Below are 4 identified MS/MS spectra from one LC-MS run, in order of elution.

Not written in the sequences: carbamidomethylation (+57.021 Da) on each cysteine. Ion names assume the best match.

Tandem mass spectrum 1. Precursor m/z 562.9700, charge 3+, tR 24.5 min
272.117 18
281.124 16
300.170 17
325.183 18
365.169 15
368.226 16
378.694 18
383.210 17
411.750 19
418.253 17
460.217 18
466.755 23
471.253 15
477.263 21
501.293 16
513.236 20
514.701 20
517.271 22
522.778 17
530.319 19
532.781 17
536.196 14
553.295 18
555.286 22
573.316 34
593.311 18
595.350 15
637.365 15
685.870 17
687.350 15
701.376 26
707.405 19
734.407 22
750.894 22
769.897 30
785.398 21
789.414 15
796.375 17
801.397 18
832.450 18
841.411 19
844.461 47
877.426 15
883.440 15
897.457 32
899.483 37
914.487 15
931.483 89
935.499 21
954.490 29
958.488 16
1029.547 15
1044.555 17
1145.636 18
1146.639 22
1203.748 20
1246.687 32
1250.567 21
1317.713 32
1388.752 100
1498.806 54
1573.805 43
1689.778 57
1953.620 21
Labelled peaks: y11++ 573.316, y14-H2O++ 685.870, y8 844.461, b10-NH3 883.440, y9-NH3 914.487, y9 931.483, y11 1145.636, y11 M+1 1146.639, y12 1246.687, y13 1317.713, y14 1388.752, y15-H2O 1498.806, y16 1573.805
Best candidate: LGQAATTLSGGEAQRVK
Posterior probability: 0.90
Precursor mass error: -10.6 ppm | Explained intensity: 34%

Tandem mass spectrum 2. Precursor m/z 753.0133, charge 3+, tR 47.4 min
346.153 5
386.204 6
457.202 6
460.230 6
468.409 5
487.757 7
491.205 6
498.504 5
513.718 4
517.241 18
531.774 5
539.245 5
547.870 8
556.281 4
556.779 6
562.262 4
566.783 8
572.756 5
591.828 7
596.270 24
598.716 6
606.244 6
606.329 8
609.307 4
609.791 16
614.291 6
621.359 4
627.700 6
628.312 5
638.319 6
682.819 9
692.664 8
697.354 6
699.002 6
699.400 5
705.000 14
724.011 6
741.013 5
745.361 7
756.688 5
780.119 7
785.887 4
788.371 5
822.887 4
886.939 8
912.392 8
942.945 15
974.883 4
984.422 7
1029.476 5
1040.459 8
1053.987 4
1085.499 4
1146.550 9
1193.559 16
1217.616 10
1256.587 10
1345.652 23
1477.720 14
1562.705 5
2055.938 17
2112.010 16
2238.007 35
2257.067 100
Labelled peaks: b13++ 517.241, y5 539.245, y6 596.270, b15++ 609.307, y24+++ 705.000, y25+++ 724.011, b20-NH3++ 822.887, y9 912.392, y20++ 942.945, y11 1040.459, y25++ 1085.499, b14 1146.550, b15 1217.616, b16-H2O 1256.587, b17 1345.652, b19 1562.705, y23 2055.938
Best candidate: SGGGGGGGFGRVSLAGACGVGGYGSR
Posterior probability: 0.90
Precursor mass error: -12.1 ppm | Explained intensity: 30%

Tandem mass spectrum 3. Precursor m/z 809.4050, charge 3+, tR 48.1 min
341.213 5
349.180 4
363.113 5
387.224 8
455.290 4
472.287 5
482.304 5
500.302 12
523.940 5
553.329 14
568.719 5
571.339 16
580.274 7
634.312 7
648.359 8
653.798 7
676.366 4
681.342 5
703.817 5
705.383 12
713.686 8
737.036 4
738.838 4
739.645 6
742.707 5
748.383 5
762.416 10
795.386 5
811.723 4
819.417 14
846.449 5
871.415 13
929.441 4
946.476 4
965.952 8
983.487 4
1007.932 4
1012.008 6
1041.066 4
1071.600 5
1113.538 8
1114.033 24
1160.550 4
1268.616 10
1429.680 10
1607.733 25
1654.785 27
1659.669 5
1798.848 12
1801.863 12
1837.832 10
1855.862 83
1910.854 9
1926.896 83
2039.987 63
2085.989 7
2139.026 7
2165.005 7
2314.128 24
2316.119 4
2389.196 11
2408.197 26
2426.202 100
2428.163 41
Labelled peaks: internal VLAG 341.213, y3 349.180, b4 387.224, b5-H2O 482.304, b5 500.302, b6-H2O 553.329, b6 571.339, y13++ 634.312, y6 648.359, y7 705.383, y22+++ 713.686, y8 762.416, b16-H2O++ 795.386, y9 819.417, y17++ 871.415, b20++ 946.476, y23++ 1113.538, y16 1654.785, y18 1798.848, y19-H2O 1837.832, y19 1855.862, y20 1926.896, y21 2039.987, y22 2139.026, precursor 2426.202
Best candidate: ISSVLAGGSCRAPSTYGGGLSVSSR
Posterior probability: 0.99
Precursor mass error: -3.6 ppm | Explained intensity: 61%

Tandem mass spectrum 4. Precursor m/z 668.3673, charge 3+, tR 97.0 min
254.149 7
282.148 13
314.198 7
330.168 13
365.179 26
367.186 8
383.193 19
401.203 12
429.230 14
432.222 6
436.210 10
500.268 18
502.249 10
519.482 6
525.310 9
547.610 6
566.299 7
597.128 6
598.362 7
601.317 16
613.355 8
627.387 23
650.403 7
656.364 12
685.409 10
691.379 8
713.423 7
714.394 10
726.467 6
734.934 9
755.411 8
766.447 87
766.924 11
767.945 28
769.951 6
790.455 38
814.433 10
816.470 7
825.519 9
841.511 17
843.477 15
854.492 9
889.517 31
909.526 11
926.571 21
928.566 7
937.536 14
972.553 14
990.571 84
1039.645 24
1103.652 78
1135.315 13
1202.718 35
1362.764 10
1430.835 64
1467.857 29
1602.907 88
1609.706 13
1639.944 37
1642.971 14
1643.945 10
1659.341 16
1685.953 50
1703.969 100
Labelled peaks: b3-H2O 282.148, b4-H2O 383.193, b4 401.203, internal TDLV 429.230, y5-CH4SO 627.387, y5 691.379, y13++ 766.447, y6 790.455, y7-CH4SO 825.519, y15-H2O++ 843.477, y7 889.517, y8-CH4SO 926.571, y17++ 937.536, y8-H2O 972.553, y8 990.571, y9 1103.652, y10 1202.718, y12 1430.835, y14 1602.907, y15-H2O 1685.953, y15 1703.969
Best candidate: EGITATDLVLTVVQM[Oxidation]LRK
Posterior probability: 0.99
Precursor mass error: -16.6 ppm | Explained intensity: 61%

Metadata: The protease here was trypsin. Which instrument? timsTOF Pro.